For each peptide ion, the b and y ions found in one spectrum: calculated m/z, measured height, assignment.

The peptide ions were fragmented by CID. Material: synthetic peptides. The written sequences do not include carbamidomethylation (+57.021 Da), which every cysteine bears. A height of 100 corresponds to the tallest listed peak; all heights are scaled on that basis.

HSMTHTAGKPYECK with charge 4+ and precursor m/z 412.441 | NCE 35
147.113/2 = y1
178.573/1 = b3 2+
218.597/1 = y3 2+
225.098/12 = b2
229.097/1 = b4 2+
297.626/29 = b5 2+
300.128/1 = y4 2+
307.143/31 = y2
317.820/3 = b9 3+
318.157/3 = y8 3+
348.655/83 = y5 2+
351.839/8 = y9 3+
356.139/2 = b3
383.669/5 = b7 2+
397.526/50 = y10 3+
412.179/1 = b8 2+
431.208/2 = y11 3+
436.186/20 = y3
441.213/38 = y7 2+
447.540/13 = b12 3+
457.186/10 = b4
474.888/11 = y12 3+
476.227/9 = b9 2+
476.731/50 = y8 2+
503.899/45 = y13 3+
524.753/1 = b10 2+
527.255/100 = y9 2+
594.245/6 = b5
595.785/3 = y10 2+
599.249/16 = y4
606.285/1 = b11 2+
646.309/6 = y11 2+
670.806/1 = b12 2+
695.293/1 = b6
696.302/27 = y5
711.829/1 = y12 2+
766.330/1 = b7
823.352/1 = b8
824.397/2 = y6
881.419/2 = y7
952.456/1 = y8

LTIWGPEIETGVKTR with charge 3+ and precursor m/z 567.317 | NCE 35
175.119/1 = y1
202.634/1 = y3 2+
215.139/8 = b2
276.167/1 = y2
328.223/2 = b3
331.203/3 = y6 2+
395.725/1 = y7 2+
404.262/1 = y3
452.267/5 = y8 2+
503.330/1 = y4
514.302/14 = b4
516.788/1 = y9 2+
560.352/1 = y5
565.314/1 = y10 2+
571.324/1 = b5
593.825/86 = y11 2+
661.399/2 = y6
668.377/1 = b6
686.865/92 = y12 2+
712.893/1 = b13 2+
743.407/100 = y13 2+
763.417/1 = b14 2+
790.442/3 = y7
793.930/14 = y14 2+
797.419/1 = b7
903.526/3 = y8
910.503/1 = b8
1032.568/1 = y9
1039.546/1 = b9
1129.621/1 = y10
1186.643/1 = y11
1296.683/1 = b12

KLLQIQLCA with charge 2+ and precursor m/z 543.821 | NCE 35
242.168/6 = b4 2+
242.186/6 = b2
250.086/37 = y2
355.270/22 = b3
363.170/36 = y3
419.281/11 = b7 2+
483.329/27 = b4
491.228/77 = y4
499.297/100 = b8 2+
596.413/73 = b5
604.312/26 = y5
724.472/48 = b6
732.371/16 = y6
837.556/68 = b7
845.455/7 = y7
958.539/1 = y8
997.586/2 = b8

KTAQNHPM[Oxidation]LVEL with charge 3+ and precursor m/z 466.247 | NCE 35
132.102/1 = y1
215.126/1 = b4 2+
230.150/1 = b2
261.145/1 = y2
272.148/1 = b5 2+
301.187/1 = b3
360.213/1 = y3
389.204/1 = b7 2+
427.726/1 = y7 2+
429.246/1 = b4
462.721/1 = b8 2+
473.297/1 = y4
519.263/1 = b9 2+
543.289/1 = b5
568.798/13 = b10 2+
584.295/1 = y10 2+
633.319/100 = b11 2+
680.347/1 = b6
717.385/1 = y6
777.400/1 = b7
1037.520/1 = b9
1136.588/1 = b10

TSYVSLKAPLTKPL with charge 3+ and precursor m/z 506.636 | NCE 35
189.087/6 = b2
229.155/3 = y2
334.721/21 = y6 2+
352.150/4 = b3
357.250/1 = y3
370.239/5 = y7 2+
390.219/2 = b7 2+
425.737/4 = b8 2+
434.287/3 = y8 2+
451.219/4 = b4
458.297/3 = y4
474.263/2 = b9 2+
490.829/5 = y9 2+
530.805/1 = b10 2+
534.345/36 = y10 2+
538.251/1 = b5
571.381/2 = y5
581.329/1 = b11 2+
583.879/20 = y11 2+
645.377/1 = b12 2+
651.335/1 = b6
665.411/100 = y12 2+
668.434/8 = y6
693.903/1 = b13 2+
708.927/9 = y13 2+
739.471/2 = y7
779.430/1 = b7
850.467/6 = b8
867.566/1 = y8
1060.604/1 = b10
1067.682/1 = y10
1161.651/1 = b11

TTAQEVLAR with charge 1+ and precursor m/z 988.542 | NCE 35
359.240/9 = y3
402.198/7 = b4
458.309/100 = y4
531.241/16 = b5
587.351/11 = y5
630.309/37 = b6
715.410/17 = y6
743.393/13 = b7
786.447/28 = y7
814.430/7 = b8
887.495/13 = y8

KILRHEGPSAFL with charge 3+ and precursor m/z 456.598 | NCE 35
132.102/4 = y1
178.139/1 = b3 2+
242.186/1 = b2
256.189/1 = b4 2+
279.170/2 = y2
324.719/1 = b5 2+
350.207/2 = y3
355.270/4 = b3
389.240/1 = b6 2+
417.751/1 = b7 2+
429.211/4 = y8 2+
437.239/3 = y4
466.277/1 = b8 2+
507.262/1 = y9 2+
511.371/1 = b4
534.292/1 = y5
545.312/15 = b10 2+
591.314/1 = y6
618.846/100 = b11 2+
620.346/25 = y11 2+
648.430/1 = b5
720.356/1 = y7
777.473/1 = b6
1013.516/1 = y9
1126.600/1 = y10

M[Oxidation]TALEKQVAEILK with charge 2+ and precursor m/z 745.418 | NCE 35
249.090/29 = b2
260.197/29 = y2
320.127/21 = b3
345.678/1 = b6 2+
373.281/38 = y3
409.707/1 = b7 2+
433.212/16 = b4
459.242/3 = b8 2+
464.795/2 = y8 2+
494.760/8 = b9 2+
502.324/31 = y4
529.316/5 = y9 2+
559.282/49 = b10 2+
562.254/28 = b5
573.361/39 = y5
585.858/15 = y10 2+
615.824/36 = b11 2+
621.377/55 = y11 2+
671.901/14 = y12 2+
672.366/50 = b12 2+
672.429/50 = y6
690.349/17 = b6
800.488/65 = y7
818.408/14 = b7
917.476/24 = b8
928.583/100 = y8
988.513/20 = b9
1057.625/73 = y9
1117.556/47 = b10
1170.709/51 = y10
1230.640/43 = b11
1241.746/19 = y11
1342.794/3 = y12
1343.724/24 = b12

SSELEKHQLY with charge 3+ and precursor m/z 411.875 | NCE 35
175.071/13 = b2
182.081/14 = y1
295.165/2 = y2
304.114/1 = b3
344.692/11 = y5 2+
406.201/1 = b7 2+
417.198/1 = b4
423.224/1 = y3
465.756/33 = y7 2+
470.230/6 = b8 2+
526.772/24 = b9 2+
530.277/100 = y8 2+
546.241/2 = b5
560.283/3 = y4
573.793/34 = y9 2+
674.336/1 = b6
688.378/1 = y5
811.394/1 = b7
817.420/1 = y6
930.504/1 = y7
939.453/1 = b8

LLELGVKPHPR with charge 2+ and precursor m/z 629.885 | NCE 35
227.175/16 = b2
272.172/11 = y2
356.218/15 = b3
367.227/1 = y6 2+
377.247/1 = b7 2+
395.738/7 = y7 2+
409.231/5 = y3
452.280/40 = y8 2+
469.302/5 = b4
494.303/9 = b9 2+
506.283/72 = y4
516.801/100 = y9 2+
526.324/6 = b5
573.343/37 = y10 2+
625.392/1 = b6
634.378/9 = y5
733.447/16 = y6
753.487/5 = b7
790.468/52 = y7
850.540/3 = b8
903.552/15 = y8
987.599/11 = b9
1032.595/50 = y9
1084.651/2 = b10
1145.679/2 = y10

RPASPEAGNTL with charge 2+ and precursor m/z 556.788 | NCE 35
233.150/5 = y2
254.161/2 = b2
255.145/1 = b5 2+
319.666/1 = b6 2+
325.198/2 = b3
347.193/1 = y3
355.185/1 = b7 2+
404.214/1 = y4
412.230/10 = b4
440.717/6 = b9 2+
475.251/6 = y5
491.241/100 = b10 2+
509.283/1 = b5
604.294/1 = y6
638.326/9 = b6
701.346/8 = y7
709.363/9 = b7
766.384/4 = b8
788.378/2 = y8
859.416/2 = y9
880.427/12 = b9
956.468/1 = y10
981.475/2 = b10